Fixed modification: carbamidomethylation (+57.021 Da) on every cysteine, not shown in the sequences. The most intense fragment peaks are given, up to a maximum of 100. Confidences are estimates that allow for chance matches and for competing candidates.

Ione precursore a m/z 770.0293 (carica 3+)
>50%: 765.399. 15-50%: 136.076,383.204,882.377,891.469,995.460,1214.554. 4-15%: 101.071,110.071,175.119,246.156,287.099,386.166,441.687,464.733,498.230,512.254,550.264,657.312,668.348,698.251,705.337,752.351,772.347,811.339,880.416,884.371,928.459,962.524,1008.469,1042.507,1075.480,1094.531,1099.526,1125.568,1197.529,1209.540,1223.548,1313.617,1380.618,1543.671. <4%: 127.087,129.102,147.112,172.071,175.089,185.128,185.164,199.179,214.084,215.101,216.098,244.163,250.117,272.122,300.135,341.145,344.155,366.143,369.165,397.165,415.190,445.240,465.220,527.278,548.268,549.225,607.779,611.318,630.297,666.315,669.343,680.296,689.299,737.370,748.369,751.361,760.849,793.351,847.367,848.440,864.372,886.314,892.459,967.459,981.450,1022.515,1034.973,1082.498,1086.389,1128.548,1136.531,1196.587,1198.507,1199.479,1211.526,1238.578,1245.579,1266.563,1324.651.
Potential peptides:
- AMGHGDEIAIVDGNYPGVEHAR | 0.99
Elemental formula: C98H150N30O33S | Mass error: -1.8 ppm | Share of listed intensity explained: 72% | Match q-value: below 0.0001 | Residues the ladder does not order: A1-H4, G5-E7, E19-H20
Peak annotations: y1 at 175.119 | y2 at 246.156 | y4 at 512.254 | y5 at 611.318 | y6 at 668.348 | y7 at 765.399 | y7^2 at 383.204 | y8 at 928.459 | y8^2 at 464.733 | y9 at 1042.507 | y10 at 1099.526 | y10^2 at 550.264 | y11 at 1214.554 | y11^2 at 607.779 | y12 at 1313.617 | y12^2 at 657.312 | b4 at 397.165 | b7 at 698.251 | b8 at 811.339 | b9 at 882.377 | b9^2 at 441.687 | b10 at 995.460 | b10^2 at 498.230 | b11 at 1094.531 | b12 at 1209.540 | b13 at 1266.563 | b14 at 1380.618 | b15 at 1543.671 | b15^2 at 772.347 | y7-NH3 at 748.369 | y10-NH3 at 1082.498 | y11-NH3 at 1197.529 | y13-NH3^2 at 705.337 | b9-H2O at 864.372 | a2 at 175.089 | a10 at 967.459 | a13 at 1238.578 | int(GN) at 172.071 | int(IA) at 185.128 | int(VD) at 215.101 | int(VDG) at 272.122 | int(DGN) at 287.099 | int(VDGN) at 386.166 | imm. H at 110.071 | imm. Y at 136.076
Likely co-fragmented peptide: MSVSQQDVDASFAR, charge 2, m/z 770.85; its peaks: y6 at 666.315 | y8 at 880.416 | y9 at 1008.469 | y10 at 1136.531

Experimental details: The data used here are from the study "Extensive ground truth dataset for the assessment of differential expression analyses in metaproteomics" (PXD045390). The digesting enzyme was trypsin. The spectra come from Orbitrap Exploris 480, and fragmentation was by HCD.